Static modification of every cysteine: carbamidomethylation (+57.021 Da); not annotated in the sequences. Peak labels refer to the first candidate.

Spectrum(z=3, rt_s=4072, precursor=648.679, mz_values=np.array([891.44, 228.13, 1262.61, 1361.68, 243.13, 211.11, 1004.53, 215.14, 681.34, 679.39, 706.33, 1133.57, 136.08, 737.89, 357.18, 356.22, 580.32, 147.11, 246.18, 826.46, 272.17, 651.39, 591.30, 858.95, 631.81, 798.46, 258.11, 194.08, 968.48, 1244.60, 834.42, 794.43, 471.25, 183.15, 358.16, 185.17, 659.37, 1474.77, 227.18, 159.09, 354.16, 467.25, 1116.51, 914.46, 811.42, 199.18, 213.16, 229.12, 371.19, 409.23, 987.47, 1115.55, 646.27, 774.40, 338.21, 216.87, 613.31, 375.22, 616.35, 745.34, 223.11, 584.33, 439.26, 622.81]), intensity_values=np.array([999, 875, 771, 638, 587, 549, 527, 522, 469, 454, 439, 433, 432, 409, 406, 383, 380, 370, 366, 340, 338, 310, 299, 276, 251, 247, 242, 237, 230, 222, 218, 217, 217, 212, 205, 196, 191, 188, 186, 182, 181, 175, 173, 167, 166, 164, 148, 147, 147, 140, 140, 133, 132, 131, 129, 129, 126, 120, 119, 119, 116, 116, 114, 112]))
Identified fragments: 147.11: y1 | 185.17: internal IV-CO | 199.18: internal II-CO | 211.11: b2-NH3 | 213.16: internal IV | 215.14: internal EI-CO | 227.18: internal II | 228.13: b2 | 229.12: internal VE | 243.13: internal EI | 246.18: y2 | 258.11: internal QE | 338.21: internal EII-H2O | 356.22: internal EII | 357.18: b3 | 358.16: internal VEE | 371.19: internal QEI | 375.22: y3 | 471.25: internal IVEE | 591.30: y5 | 622.81: y11-H2O 2+ | 631.81: y11 2+ | 681.34: y12 2+ | 706.33: y6 | 737.89: y13 2+ | 794.43: y14 2+ | 834.42: y7 | 858.95: y15 2+ | 891.44: y8 | 914.46: y16-NH3 2+ | 1004.53: y9 | 1115.55: y10-H2O | 1133.57: y10 | 1244.60: y11-H2O | 1262.61: y11 | 1361.68: y12 | 1474.77: y13
Candidate: VQEIIVEELGKDTDEVK (confidence 99%)
Mods: none | Matched intensity: 69% | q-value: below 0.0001 | Neutral mass: 1943.015 Da | Residues the ladder does not order: V1-Q2, T13-D14

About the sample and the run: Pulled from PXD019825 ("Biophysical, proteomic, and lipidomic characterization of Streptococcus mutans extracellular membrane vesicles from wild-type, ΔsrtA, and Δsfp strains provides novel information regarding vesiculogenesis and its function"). The sample comes from Streptococcus mutans serotype C. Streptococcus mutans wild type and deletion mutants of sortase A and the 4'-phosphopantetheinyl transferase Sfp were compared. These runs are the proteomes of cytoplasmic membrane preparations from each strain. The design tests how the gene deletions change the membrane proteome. Sample details: material: cytoplasmic membrane; medium: Terleckyj defined medium; genotype: srtA deletion. Peptides were generated by digestion with trypsin. Spectra were acquired on Q Exactive HF.